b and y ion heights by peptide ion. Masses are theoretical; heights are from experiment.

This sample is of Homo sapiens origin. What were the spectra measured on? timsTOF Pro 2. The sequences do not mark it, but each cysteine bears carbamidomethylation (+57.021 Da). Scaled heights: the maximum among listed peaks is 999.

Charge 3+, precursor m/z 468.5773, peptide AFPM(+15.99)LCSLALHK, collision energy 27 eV
1. 284.172 811 y2
2. 463.201 999 b4
3. 468.293 515 y4
4. 593.310 729 y10²⁺
5. 668.409 609 y6
6. 941.524 622 y8

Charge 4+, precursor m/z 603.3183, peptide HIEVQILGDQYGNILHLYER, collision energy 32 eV
1. 380.193 673 b3
2. 445.758 673 b8²⁺
3. 479.261 375 b4
4. 503.272 416 b9²⁺
5. 580.309 493 y4
6. 607.320 139 b5
7. 717.368 501 y5
8. 720.404 404 b6
9. 789.389 999 y13²⁺
10. 830.452 396 y6
11. 845.931 469 y14²⁺

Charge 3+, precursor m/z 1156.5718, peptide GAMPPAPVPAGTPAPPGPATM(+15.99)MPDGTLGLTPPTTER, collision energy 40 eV
1. 506.257 235 y4
2. 525.249 57 b6
3. 700.362 999 y6
4. 721.370 229 b8
5. 727.878 176 y14²⁺
6. 801.410 229 y7
7. 1127.048 336 y22²⁺
8. 1215.619 48 b14

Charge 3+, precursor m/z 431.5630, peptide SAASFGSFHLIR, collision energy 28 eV
1. 269.677 926 y4²⁺
2. 317.146 633 b4
3. 401.287 456 y3
4. 415.238 723 y7²⁺
5. 488.772 439 y8²⁺
6. 538.346 986 y4
7. 685.414 422 y5
8. 772.446 508 y6
9. 829.468 999 y7
10. 976.536 723 y8
11. 1063.568 254 y9

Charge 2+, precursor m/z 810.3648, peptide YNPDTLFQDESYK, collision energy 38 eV
1. 278.114 999 b2
2. 490.193 852 b4
3. 769.336 977 y6
4. 851.393 676 b7
5. 916.405 514 y7
6. 1029.489 903 y8
7. 1342.616 800 y11

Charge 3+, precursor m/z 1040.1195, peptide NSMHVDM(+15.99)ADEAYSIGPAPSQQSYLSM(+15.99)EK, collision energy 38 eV
1. 423.191 197 y3
2. 470.182 200 b4
3. 510.223 499 y4
4. 565.263 239 y9²⁺
5. 569.250 230 b5
6. 573.713 139 b10²⁺
7. 609.232 466 b11²⁺
8. 623.307 588 y5
9. 657.306 842 y11²⁺
10. 684.277 147 b6
11. 690.763 306 b12²⁺
12. 692.824 47 y12²⁺
13. 734.279 411 b13²⁺
14. 741.351 999 y13²⁺
15. 769.861 545 y14²⁺
16. 786.370 108 y6
17. 790.821 380 b14²⁺
18. 819.332 759 b15²⁺
19. 826.403 368 y15²⁺
20. 831.312 59 b7
21. 867.859 134 b16²⁺
22. 869.919 151 y16²⁺
23. 873.402 128 y7
24. 902.349 98 b8
25. 903.377 595 b17²⁺
26. 951.451 214 y17²⁺
27. 951.904 206 b18²⁺
28. 1001.461 171 y8
29. 1017.376 201 b9
30. 1059.449 370 b20²⁺
31. 1129.519 172 y9
32. 1144.523 263 y21²⁺
33. 1146.419 210 b10
34. 1166.994 213 b22²⁺
35. 1216.551 80 y10
36. 1217.456 227 b11
37. 1248.526 135 b23²⁺
38. 1305.068 183 b24²⁺
39. 1313.604 256 y11
40. 1348.584 66 b25²⁺
41. 1380.520 91 b12
42. 1384.641 128 y12
43. 1467.552 161 b13
44. 1481.694 82 y13
45. 1538.716 46 y14
46. 1580.636 114 b14
47. 1637.657 177 b15

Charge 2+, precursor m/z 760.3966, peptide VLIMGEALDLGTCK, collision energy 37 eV
1. 213.160 999 b2
2. 465.213 532 y4
3. 578.297 653 y5
4. 693.324 634 y6
5. 1006.487 737 y9
6. 1063.509 621 y10
7. 1194.549 205 y11

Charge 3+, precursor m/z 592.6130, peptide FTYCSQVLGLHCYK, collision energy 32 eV
1. 249.123 645 b2
2. 310.176 403 y2
3. 360.679 381 y5²⁺
4. 445.731 264 y7²⁺
5. 470.207 172 y3
6. 495.266 582 y8²⁺
7. 572.217 435 b4
8. 602.811 302 y10²⁺
9. 607.266 390 y4
10. 659.249 267 b5
11. 682.826 240 y11²⁺
12. 720.350 340 y5
13. 764.358 307 y12²⁺
14. 777.371 999 y6
15. 787.308 186 b6
16. 815.363 128 b13²⁺
17. 886.376 325 b7
18. 890.455 287 y7
19. 989.524 235 y8
20. 1466.656 65 b12

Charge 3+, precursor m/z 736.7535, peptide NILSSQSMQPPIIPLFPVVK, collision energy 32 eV
1. 341.218 976 b3
2. 400.257 862 y7²⁺
3. 456.799 194 y8²⁺
4. 610.394 999 y11²⁺
5. 730.373 817 b7
6. 799.508 480 y7
7. 912.592 514 y8
8. 989.472 851 b9
9. 1122.729 57 y10
10. 1219.781 542 y11

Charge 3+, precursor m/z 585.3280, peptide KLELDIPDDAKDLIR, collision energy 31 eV
1. 415.740 683 y7²⁺
2. 473.254 999 y8²⁺
3. 516.314 464 y4
4. 521.780 668 y9²⁺
5. 599.340 479 b5
6. 635.836 846 y11²⁺
7. 712.424 352 b6
8. 813.441 540 y14²⁺
9. 1039.531 117 b9
10. 1110.568 347 b10

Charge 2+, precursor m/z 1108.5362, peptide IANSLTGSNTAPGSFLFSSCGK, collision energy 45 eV
1. 386.203 391 b4
2. 451.197 649 y4
3. 499.287 603 b5
4. 538.229 405 y5
5. 600.335 553 b6
6. 657.357 460 b7
7. 685.297 387 y6
8. 744.389 999 b8
9. 798.381 488 y7
10. 858.432 659 b9
11. 959.479 368 b10
12. 1030.516 677 b11
13. 1032.482 331 y9
14. 1186.556 341 y11
15. 1257.593 442 y12
16. 1616.737 442 y16